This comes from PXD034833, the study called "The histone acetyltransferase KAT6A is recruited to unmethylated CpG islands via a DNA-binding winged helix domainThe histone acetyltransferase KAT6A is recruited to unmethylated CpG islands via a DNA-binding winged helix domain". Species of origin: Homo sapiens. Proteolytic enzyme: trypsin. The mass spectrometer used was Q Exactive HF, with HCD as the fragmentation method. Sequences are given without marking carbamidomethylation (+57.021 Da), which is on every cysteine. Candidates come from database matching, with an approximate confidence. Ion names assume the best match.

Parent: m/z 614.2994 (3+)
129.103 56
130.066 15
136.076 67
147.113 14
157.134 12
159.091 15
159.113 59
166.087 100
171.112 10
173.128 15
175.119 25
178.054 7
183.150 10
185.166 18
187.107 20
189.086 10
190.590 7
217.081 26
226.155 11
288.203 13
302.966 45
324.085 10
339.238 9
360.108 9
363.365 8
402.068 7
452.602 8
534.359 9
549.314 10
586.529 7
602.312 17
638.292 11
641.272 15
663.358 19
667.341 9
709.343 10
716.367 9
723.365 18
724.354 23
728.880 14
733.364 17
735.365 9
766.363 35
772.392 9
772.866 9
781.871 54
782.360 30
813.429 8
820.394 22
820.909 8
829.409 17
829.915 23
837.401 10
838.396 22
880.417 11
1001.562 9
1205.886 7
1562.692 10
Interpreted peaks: 136.076 -> immonium Y | 166.087 -> y1 | 226.155 -> b2 | 339.238 -> b3 | 602.312 -> b10^2 | 724.354 -> b12^2 | 772.866 -> b13-H2O^2 | 781.871 -> b13^2 | 829.409 -> b14-H2O^2 | 829.915 -> b14-H2O^2 isotope | 838.396 -> b14^2 | 1001.562 -> b8 | 1562.692 -> b13
Hits:
  KPIKYLEESDEDDLF: very strong, 99%
Mass error: -0.8 ppm
Explained intensity: 34%
Measured neutral mass: 1839.876 Da